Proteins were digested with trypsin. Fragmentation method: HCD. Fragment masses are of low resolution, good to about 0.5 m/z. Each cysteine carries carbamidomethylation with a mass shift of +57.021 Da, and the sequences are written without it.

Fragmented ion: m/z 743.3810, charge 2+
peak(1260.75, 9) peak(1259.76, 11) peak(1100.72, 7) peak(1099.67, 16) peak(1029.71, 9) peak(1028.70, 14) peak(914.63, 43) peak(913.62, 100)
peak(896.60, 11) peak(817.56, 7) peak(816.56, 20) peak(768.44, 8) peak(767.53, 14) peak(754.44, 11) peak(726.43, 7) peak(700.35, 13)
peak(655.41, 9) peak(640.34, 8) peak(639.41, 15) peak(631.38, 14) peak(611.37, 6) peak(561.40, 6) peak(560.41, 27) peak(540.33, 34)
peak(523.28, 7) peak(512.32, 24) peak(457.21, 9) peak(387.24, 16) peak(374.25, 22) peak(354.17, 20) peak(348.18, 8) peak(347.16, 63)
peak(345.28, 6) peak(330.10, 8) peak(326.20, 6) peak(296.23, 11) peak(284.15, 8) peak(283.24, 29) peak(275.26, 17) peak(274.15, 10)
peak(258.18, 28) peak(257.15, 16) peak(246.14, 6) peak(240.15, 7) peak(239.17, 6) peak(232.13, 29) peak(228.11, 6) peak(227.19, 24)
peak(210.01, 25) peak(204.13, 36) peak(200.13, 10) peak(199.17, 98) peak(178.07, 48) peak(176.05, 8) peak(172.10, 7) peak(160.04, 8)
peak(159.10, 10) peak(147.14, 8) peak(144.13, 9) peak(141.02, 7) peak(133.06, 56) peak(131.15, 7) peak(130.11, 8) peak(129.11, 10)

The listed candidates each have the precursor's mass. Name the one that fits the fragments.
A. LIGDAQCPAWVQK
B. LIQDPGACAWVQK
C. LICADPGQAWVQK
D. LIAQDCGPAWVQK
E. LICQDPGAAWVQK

Answer C: LICADPGQAWVQK. Matched b and y ions stand at 8 for A, 7 for B, 13 for C, 7 for D and 9 for E.

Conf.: 99%
Fragment annotation: y1 at 147.14, y2 at 275.26, y3 at 374.25, y4 at 560.41, y5 at 631.38, y7 at 816.56, y8 at 913.62, y9 at 1028.70, y10 at 1099.67, y11 at 1259.76, b2 at 227.19, b3 at 387.24, y1-H2O at 129.11, y2-H2O at 257.15, y2-NH3 at 258.18, y8-NH3 at 896.60, a2 at 199.17, immonium W at 159.10, y4+i at 561.40, y7+i at 817.56, y8+i at 914.63, y9+i at 1029.71, y10+i at 1100.72, y11+i at 1260.75